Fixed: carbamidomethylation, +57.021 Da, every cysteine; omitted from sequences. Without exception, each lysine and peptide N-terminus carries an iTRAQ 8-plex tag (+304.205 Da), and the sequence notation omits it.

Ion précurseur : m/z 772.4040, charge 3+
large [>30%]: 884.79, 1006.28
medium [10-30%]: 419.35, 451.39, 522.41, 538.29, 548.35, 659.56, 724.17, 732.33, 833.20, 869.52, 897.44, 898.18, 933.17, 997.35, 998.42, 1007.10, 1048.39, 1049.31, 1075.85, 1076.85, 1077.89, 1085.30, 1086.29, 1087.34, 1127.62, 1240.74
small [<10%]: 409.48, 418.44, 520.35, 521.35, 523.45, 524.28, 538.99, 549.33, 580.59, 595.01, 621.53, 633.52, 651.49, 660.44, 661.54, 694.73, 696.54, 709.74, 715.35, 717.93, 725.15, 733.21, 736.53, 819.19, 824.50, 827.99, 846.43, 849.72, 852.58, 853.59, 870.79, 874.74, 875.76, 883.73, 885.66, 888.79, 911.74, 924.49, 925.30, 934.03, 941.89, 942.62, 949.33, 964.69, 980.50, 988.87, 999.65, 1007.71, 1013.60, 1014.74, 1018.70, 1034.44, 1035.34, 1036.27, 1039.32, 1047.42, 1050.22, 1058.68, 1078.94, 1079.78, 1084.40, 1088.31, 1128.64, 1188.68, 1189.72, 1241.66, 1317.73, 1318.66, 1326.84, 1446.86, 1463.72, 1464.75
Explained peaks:
884.79 y11^2+
659.56 b8^2+
933.17 b12^2+
724.17 b9^2+
833.20 b10^2+
548.35 b2
897.44 b11^2+
522.41 y2
451.39 y1
538.29 b6^2+
869.52 y4
1240.74 y7
1127.62 y6
419.35 b1
852.58 y4-NH3
595.01 b7^2+
1188.68 b7
651.49 y3
661.54 b3
1317.73 b8
520.35 a2
1446.86 b9
853.59 y4-NH3 isotope
549.33 b2 isotope
523.45 y2 isotope
1241.66 y7 isotope
1318.66 b8 isotope
980.50 y5-H2O
1189.72 b7 isotope
1128.64 y6 isotope
827.99 y10^2+
Proposed peptide: NEIREEIEEW[Dioxidation]EAK
Match probability: 90%
Theoretical neutral mass: 2314.1902 Da
Precursor error: -0.0 ppm
Bonds covered: 10 of 12
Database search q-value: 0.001
Observed mass: 2314.190 Da
Order not shown by the fragments: R4-E6

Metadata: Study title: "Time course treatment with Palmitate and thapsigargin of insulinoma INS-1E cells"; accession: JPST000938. The sample comes from Rattus rattus. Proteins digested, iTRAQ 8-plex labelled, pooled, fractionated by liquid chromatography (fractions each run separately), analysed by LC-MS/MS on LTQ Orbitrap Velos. Sample conditions: material: INS-1E insulinoma cells; strain: INS-1E. Digestion of the proteins employed trypsin. Instrument = LTQ Orbitrap Velos; fragmentation = CID. Fragments were measured at unit resolution, so match them within 0.5 m/z.